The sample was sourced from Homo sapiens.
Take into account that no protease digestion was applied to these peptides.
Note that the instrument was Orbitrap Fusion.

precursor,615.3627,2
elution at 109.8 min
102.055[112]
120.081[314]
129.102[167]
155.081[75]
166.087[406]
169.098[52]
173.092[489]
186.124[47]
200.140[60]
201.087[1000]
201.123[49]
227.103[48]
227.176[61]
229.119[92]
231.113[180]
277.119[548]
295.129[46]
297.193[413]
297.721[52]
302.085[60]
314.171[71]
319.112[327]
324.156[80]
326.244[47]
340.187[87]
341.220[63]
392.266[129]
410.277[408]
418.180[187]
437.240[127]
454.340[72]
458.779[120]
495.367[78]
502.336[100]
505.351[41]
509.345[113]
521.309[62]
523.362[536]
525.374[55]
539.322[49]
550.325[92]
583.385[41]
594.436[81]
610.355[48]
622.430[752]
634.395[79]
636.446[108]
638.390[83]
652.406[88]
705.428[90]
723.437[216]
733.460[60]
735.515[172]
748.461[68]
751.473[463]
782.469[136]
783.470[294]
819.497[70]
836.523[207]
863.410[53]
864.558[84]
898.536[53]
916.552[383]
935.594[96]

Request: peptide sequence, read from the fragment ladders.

Precursor at m/z 615.3627 and 2+, hence neutral mass 1228.711 Da.

We read the y series from the C-terminus, starting from water plus a proton (19.018):
y1 166.087: +147.069 = F
y2 295.129: +129.042 = E
y? 748.461: +453.332 = a gap, not read here
y? 819.497: +71.036 = A
y? 916.552: +97.055 = P
Step from the final y ion to the whole peptide (MH+): 313.17 = a gap, not read here

b series read N-terminus first; origin at a proton (1.007):
b2 201.087: +200.080 = maybe A + E, or C + P; order not shown
b3 314.171: +113.084 = L/I
b? 610.355: +296.184 = a gap, not read here
b? 723.437: +113.082 = L/I
b? 836.523: +113.086 = L/I
b? 935.594: +99.071 = V
Subtracting water and the last b ion from MH+: 276.11 = maybe E + F; order not shown

Across the two ladders, b 610.355 to the complement of y 748.461: 128.09 = K

What the steps support is <200.080>LPAKLLVEF; they leave the rest open. Read L as L or I.

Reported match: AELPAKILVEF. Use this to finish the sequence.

The gap of 200.080 is AE, calculated 200.080.
The peptide's calculated mass is 1228.707 Da.

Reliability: 99%
Ions assigned: imm. E 102.055 | imm. F 120.081 | y1 166.087 | a2 173.092 | b2 201.087 | y2-H2O 277.119 | y2 295.129 | PAK internal 297.193 | b3 314.171 | ILV internal 326.244 | ELP internal 340.187 | LPAK internal 410.277 | KILV internal 454.340 | y8++ 458.779 | PAKIL internal 523.362 | b6 610.355 | PAKILV internal 622.430 | b7-H2O 705.428 | b7 723.437 | y6 748.461 | y7 819.497 | b8 836.523 | y8-H2O 898.536 | y8 916.552 | b9 935.594